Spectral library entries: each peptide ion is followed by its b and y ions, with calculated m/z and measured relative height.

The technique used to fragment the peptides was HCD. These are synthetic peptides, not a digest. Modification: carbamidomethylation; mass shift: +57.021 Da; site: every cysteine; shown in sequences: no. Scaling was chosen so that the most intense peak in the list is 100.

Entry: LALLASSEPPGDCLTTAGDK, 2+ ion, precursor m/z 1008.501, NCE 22
298.213	6 b(3)
319.161	4 y(3)
390.198	2 y(4)
411.297	3 b(4)
482.334	7 b(5)
491.246	2 y(5)
569.366	3 b(6)
592.294	2 y(6)
616.285	3 y(12)^2
656.398	2 b(7)
785.440	26 b(8)
803.357	1 y(16)^2
859.899	3 y(17)^2
865.408	2 y(8)
882.493	2 b(9)
916.441	2 y(18)^2
1037.457	1 y(10)
1134.510	5 y(11)
1231.562	100 y(12)
1360.605	8 y(13)
1447.637	7 y(14)
1534.669	12 y(15)
1605.706	6 y(16)
1697.841	1 b(17)

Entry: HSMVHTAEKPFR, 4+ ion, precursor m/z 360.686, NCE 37
175.119	71 y(1)
210.124	21 y(3)^2
225.098	43 b(2)
274.171	1 y(4)^2
296.637	29 b(5)^2
322.187	77 y(2)
347.160	11 b(6)^2
356.139	27 b(3)
374.211	2 y(6)^2
419.240	100 y(3)
455.207	41 b(4)
547.335	16 y(4)
592.266	4 b(5)
676.378	9 y(5)
747.415	6 y(6)
848.462	6 y(7)

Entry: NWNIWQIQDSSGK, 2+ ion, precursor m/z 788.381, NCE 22
147.113	2 y(1)
204.134	4 y(2)
291.166	5 y(3)
301.130	62 b(2)
378.198	8 y(4)
415.172	37 b(3)
493.225	13 y(5)
524.757	1 y(9)^2
528.257	50 b(4)
621.284	23 y(6)
638.320	2 y(11)^2
714.336	13 b(5)
731.360	11 y(12)^2
734.368	23 y(7)
842.394	7 b(6)
862.427	33 y(8)
955.478	9 b(7)
1048.506	100 y(9)
1083.537	2 b(8)
1161.590	23 y(10)
1198.564	2 b(9)
1275.633	43 y(11)
1285.596	1 b(10)

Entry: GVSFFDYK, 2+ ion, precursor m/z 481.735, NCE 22
157.097	31 b(2)
244.129	6 b(3)
310.176	10 y(2)
403.690	10 y(6)^2
425.203	2 y(3)
572.271	16 y(4)
719.340	13 y(5)
806.372	100 y(6)

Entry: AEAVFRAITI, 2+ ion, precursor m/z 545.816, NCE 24
132.102	20 y(1)
201.087	76 b(2)
233.150	100 y(2)
272.124	48 b(3)
346.234	2 y(3)
371.193	18 b(4)
373.203	5 b(7)^2
410.258	2 y(7)^2
417.271	1 y(4)
429.745	7 b(8)^2
445.777	5 y(8)^2
480.269	26 b(9)^2
510.298	3 y(9)^2
518.261	2 b(5)
573.372	12 y(5)
674.362	7 b(6)
720.440	72 y(6)
745.399	15 b(7)
819.509	35 y(7)
858.483	95 b(8)
890.546	87 y(8)
959.531	25 b(9)
1019.588	1 y(9)

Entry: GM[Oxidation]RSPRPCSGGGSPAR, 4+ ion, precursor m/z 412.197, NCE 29
172.108	38 y(3)^2
175.119	23 y(1)
215.624	5 y(4)^2
246.156	25 y(2)
273.129	4 b(5)^2
343.209	100 y(3)
349.160	3 b(9)^3
351.179	3 b(6)^2
430.241	9 y(4)
479.721	18 b(8)^2
487.262	10 y(5)
523.237	11 b(9)^2
544.284	14 y(6)
551.748	25 b(10)^2
580.258	33 b(11)^2
601.305	5 y(7)
608.769	67 b(12)^2
652.285	12 b(13)^2

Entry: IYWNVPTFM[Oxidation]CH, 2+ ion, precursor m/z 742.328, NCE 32
156.077	13 y(1)
277.155	28 b(2)
316.107	27 y(2)
463.143	16 y(3)
463.234	9 b(3)
577.277	15 b(4)
610.211	11 y(4)
711.259	7 y(5)
808.312	100 y(6)
907.380	10 y(7)
1021.423	15 y(8)

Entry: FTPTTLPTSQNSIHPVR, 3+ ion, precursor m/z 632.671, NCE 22
249.123	34 b(2)
371.240	7 y(3)
618.328	65 y(11)^2
661.356	3 b(6)
674.870	14 y(12)^2
725.394	17 y(13)^2
775.918	7 y(14)^2
824.444	100 y(15)^2